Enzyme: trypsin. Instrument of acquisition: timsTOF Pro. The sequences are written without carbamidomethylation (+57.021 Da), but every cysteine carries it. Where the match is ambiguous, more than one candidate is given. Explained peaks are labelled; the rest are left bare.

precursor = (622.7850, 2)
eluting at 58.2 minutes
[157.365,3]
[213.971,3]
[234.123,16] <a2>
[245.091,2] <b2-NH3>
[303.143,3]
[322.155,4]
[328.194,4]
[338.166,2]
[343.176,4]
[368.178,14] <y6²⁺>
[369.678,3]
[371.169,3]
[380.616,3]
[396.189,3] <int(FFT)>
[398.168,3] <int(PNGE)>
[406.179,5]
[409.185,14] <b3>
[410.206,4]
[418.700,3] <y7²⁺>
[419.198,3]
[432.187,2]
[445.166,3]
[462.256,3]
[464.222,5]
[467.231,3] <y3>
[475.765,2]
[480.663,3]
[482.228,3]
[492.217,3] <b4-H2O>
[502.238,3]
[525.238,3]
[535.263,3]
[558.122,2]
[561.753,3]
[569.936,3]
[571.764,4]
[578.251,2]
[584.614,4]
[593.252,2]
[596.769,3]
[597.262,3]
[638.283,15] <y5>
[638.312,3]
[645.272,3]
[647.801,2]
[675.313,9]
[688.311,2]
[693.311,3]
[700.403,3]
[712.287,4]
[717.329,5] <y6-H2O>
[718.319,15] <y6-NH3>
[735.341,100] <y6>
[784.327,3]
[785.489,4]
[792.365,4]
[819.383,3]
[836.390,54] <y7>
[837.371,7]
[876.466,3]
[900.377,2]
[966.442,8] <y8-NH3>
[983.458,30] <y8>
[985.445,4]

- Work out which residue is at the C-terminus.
  Arginine [R].

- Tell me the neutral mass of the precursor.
  The expression (m/z − 1.00728) × 2 evaluates to 1243.555 Da.

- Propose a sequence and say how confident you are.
  NFFTPNGEYR
Match probability: 0.99

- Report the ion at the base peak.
  m/z: 735.341 | Ion: y6 | Description: the last 6 residues (PNGEYR), charge 1+

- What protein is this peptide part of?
  Dolichyl-diphosphooligosaccharide--protein glycosyltransferase subunit stt3 (stt3, O94335), residues 640 to 649.